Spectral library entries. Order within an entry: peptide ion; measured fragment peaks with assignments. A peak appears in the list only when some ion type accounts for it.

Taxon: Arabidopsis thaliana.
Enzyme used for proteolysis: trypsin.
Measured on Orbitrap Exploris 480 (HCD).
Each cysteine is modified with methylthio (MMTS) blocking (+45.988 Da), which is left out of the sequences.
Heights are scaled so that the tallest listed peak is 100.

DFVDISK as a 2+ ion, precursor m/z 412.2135
(120.081 27) [imm F]  (129.103 8) [y1-H2O]  (130.087 3) [y1-NH3]
(147.113 7) [y1]  (173.129 3) [internal IS-CO]  (201.124 5) [internal IS]
(215.103 3) [internal VD]  (216.134 5) [y2-H2O]  (217.120 1) [y2-NH3]
(219.150 4) [internal FV-CO]  (229.119 2) [internal DI]  (234.146 29) [y2]
(235.108 100) [a2]  (245.093 3) [b2-H2O]  (247.144 1) [internal FV]
(263.104 13) [b2]  (347.230 12) [y3]  (444.246 1) [y4-H2O]
(445.228 1) [y4-NH3]  (462.257 21) [y4]  (561.325 33) [y5]
Probability correct: 98%

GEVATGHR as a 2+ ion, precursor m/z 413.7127
(159.077 35) [a2]  (175.120 19) [y1]  (187.072 55) [b2]
(286.140 17) [b3]  (311.677 9) [y6-H2O^2+]  (320.682 11) [y6^2+]
(369.201 13) [y3]  (470.249 44) [y4]  (524.263 9) [y5-NH3]
(541.285 100) [y5]  (640.354 51) [y6]
Probability correct: 99%